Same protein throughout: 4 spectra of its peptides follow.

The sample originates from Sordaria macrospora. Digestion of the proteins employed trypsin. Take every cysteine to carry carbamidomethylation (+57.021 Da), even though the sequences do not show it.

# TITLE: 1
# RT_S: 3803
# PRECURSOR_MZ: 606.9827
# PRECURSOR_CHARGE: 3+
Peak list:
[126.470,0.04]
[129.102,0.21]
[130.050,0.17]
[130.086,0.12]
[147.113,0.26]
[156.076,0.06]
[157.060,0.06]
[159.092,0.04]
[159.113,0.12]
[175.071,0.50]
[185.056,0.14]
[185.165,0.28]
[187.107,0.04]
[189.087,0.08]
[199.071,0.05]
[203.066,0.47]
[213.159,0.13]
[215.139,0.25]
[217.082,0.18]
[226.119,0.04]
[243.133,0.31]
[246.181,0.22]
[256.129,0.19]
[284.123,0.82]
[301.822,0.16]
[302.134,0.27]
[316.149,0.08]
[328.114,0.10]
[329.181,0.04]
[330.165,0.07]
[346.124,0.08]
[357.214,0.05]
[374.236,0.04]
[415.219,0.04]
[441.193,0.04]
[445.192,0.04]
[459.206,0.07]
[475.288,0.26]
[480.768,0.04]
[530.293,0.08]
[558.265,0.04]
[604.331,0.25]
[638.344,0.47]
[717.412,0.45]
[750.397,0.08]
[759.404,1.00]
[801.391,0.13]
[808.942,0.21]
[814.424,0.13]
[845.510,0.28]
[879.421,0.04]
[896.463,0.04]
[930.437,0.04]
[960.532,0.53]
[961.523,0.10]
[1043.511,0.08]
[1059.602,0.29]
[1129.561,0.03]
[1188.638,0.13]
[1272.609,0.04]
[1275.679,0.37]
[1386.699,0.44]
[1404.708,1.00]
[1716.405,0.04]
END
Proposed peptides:
  N(+0.98)SVLESEVDKLETQVK 95%
Fragment assignments: y1 = 147.11, y2 = 246.18, y3 = 374.24, y4 = 475.29, y5 = 604.33, y6 = 717.41, y7 = 845.51, y8 = 960.53, y8++ = 480.77, y9 = 1059.60, y10 = 1188.64, y11 = 1275.68, y11++ = 638.34, y12 = 1404.71, y13++ = 759.40, y14++ = 808.94, b2 = 203.07, b3 = 302.13, b4 = 415.22, y1-H2O = 129.10, y1-NH3 = 130.09, y3-NH3 = 357.21, y12-H2O = 1386.70, y13-H2O++ = 750.40, b2-H2O = 185.06, b3-H2O = 284.12, a2 = 175.07, SV-CO internal = 159.11, VL-CO internal = 185.17, SV internal = 187.11, ES-CO internal = 189.09, ES-H2O internal = 199.07, VL internal = 213.16, LE-CO internal = 215.14, ES internal = 217.08, LE internal = 243.13, SEV internal = 316.15, ESE-H2O internal = 328.11, TQV internal = 329.18, LES internal = 330.17, ESE internal = 346.12, ESEV internal = 445.19, LESE internal = 459.21

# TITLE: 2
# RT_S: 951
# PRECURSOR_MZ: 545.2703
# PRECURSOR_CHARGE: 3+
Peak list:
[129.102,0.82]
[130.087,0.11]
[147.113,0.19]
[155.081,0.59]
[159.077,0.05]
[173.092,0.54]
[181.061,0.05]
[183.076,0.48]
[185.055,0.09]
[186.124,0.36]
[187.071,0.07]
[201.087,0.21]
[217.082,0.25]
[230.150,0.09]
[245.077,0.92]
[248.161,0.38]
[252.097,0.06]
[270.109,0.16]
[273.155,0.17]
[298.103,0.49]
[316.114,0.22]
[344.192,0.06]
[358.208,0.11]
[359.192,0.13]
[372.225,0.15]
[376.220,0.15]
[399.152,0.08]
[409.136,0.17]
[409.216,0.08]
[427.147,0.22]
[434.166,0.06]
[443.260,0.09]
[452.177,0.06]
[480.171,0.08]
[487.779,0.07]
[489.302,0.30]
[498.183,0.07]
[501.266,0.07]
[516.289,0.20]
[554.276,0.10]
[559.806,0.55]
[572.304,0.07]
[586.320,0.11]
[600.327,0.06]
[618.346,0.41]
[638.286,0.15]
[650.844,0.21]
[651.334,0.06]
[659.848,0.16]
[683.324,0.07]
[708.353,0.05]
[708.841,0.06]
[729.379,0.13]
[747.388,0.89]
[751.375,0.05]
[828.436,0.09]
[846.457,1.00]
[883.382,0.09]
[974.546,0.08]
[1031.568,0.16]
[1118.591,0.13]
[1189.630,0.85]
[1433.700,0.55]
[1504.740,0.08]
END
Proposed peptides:
  EADEASGKVEELQTK 99%
Fragment assignments: y1 = 147.11, y2 = 248.16, y3 = 376.22, y4 = 489.30, y5 = 618.35, y6 = 747.39, y7 = 846.46, y8 = 974.55, y8++ = 487.78, y9 = 1031.57, y9++ = 516.29, y10 = 1118.59, y10++ = 559.81, y11 = 1189.63, y12++ = 659.85, y13 = 1433.70, y14 = 1504.74, b2 = 201.09, b3 = 316.11, y1-H2O = 129.10, y1-NH3 = 130.09, y2-H2O = 230.15, y3-H2O = 358.21, y3-NH3 = 359.19, y5-H2O = 600.33, y6-H2O = 729.38, y7-H2O = 828.44, y11-H2O++ = 586.32, y12-H2O++ = 650.84, y12-NH3++ = 651.33, y13-H2O++ = 708.35, y13-NH3++ = 708.84, b2-H2O = 183.08, b3-H2O = 298.10, b4-H2O = 427.15, b5-H2O = 498.18, a2 = 173.09, AS internal = 159.08, GK internal = 186.12, AD internal = 187.07, DE-CO internal = 217.08, DE internal = 245.08, SGK internal = 273.16, ASGK internal = 344.19, SGKV internal = 372.23

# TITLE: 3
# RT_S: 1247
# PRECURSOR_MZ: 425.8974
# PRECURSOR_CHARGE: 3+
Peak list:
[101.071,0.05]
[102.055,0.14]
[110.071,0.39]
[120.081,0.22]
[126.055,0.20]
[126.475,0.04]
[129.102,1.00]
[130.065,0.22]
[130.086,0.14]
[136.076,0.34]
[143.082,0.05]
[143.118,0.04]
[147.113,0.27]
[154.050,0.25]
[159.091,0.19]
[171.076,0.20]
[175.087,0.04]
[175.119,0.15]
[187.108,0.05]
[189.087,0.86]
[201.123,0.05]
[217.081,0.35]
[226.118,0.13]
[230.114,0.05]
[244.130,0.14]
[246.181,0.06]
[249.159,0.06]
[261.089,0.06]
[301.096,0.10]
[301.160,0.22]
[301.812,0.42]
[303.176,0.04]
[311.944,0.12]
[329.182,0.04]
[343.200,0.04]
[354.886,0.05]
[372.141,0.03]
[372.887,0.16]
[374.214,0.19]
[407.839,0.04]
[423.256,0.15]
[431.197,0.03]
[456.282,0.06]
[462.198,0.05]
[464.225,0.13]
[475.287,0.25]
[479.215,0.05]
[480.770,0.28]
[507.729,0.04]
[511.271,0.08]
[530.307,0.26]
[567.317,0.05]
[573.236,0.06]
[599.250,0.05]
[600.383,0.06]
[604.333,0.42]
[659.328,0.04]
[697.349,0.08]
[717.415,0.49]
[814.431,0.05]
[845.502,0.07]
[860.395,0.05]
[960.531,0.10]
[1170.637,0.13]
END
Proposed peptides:
  SEVDKLETQVK 99%
Fragment assignments: y1 = 147.11, y2 = 246.18, y4 = 475.29, y5 = 604.33, y6 = 717.42, y7 = 845.50, y7++ = 423.26, y8 = 960.53, y8++ = 480.77, y9++ = 530.31, b2 = 217.08, y1-H2O = 129.10, y1-NH3 = 130.09, y10-H2O = 1170.64, a2 = 189.09, TQV internal = 329.18, VDK internal = 343.20, VDKL internal = 456.28, Q immonium = 101.07, E immonium = 102.06

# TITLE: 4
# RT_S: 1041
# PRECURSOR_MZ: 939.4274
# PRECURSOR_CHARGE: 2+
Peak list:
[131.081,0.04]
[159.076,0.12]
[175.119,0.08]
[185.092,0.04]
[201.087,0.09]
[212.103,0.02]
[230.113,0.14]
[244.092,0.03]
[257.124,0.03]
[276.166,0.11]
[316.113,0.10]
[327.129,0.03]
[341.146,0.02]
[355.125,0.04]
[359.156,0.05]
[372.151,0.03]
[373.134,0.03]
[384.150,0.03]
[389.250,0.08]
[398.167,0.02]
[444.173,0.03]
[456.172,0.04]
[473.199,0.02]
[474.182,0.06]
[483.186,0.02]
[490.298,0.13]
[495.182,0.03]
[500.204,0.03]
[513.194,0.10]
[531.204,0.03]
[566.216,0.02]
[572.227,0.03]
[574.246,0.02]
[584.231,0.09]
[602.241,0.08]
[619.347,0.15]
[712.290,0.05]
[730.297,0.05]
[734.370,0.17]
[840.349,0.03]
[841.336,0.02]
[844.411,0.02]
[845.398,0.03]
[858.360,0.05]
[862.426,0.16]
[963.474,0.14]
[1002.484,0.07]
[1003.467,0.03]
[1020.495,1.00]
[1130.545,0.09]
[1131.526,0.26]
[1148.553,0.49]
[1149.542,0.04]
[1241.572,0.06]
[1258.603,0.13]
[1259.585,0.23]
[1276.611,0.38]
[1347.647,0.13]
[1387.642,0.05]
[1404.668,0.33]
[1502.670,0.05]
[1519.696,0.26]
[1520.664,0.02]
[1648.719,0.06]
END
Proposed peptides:
  SAAEDGAQQGTQN(+0.98)ETLTR 99%
Fragment assignments: y1 = 175.12, y2 = 276.17, y3 = 389.25, y4 = 490.30, y6 = 734.37, y7 = 862.43, y8 = 963.47, y9 = 1020.50, y10 = 1148.55, y11 = 1276.61, y12 = 1347.65, y13 = 1404.67, y14 = 1519.70, b2 = 159.08, b3 = 230.11, b4 = 359.16, b5 = 474.18, b6 = 531.20, b7 = 602.24, b8 = 730.30, b9 = 858.36, y7-H2O = 844.41, y7-NH3 = 845.40, y9-H2O = 1002.48, y9-NH3 = 1003.47, y10-H2O = 1130.55, y10-NH3 = 1131.53, y11-H2O = 1258.60, y11-NH3 = 1259.59, y13-NH3 = 1387.64, y14-NH3 = 1502.67, b3-H2O = 212.10, b4-H2O = 341.15, b5-H2O = 456.17, b6-H2O = 513.19, b7-H2O = 584.23, b8-H2O = 712.29, b9-H2O = 840.35, b9-NH3 = 841.34, a2 = 131.08, a7 = 574.25, AE internal = 201.09, QN(+0.98) internal = 244.09, QQ internal = 257.12, AED internal = 316.11, QN(+0.98)E-H2O internal = 355.13, DGAQ internal = 372.15, QN(+0.98)E internal = 373.13

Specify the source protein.
Tropomyosin (SMACR_07536, A0A8S9A0W7).

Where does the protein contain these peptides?
EADEASGKVEELQTK (14-28), NSVLESEVDKLETQVK (50-65), SEVDKLETQVK (55-65), SAAEDGAQQGTQNETLTR (69-86).

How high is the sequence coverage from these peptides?
Coverage by residue: 49 of 161 (30%).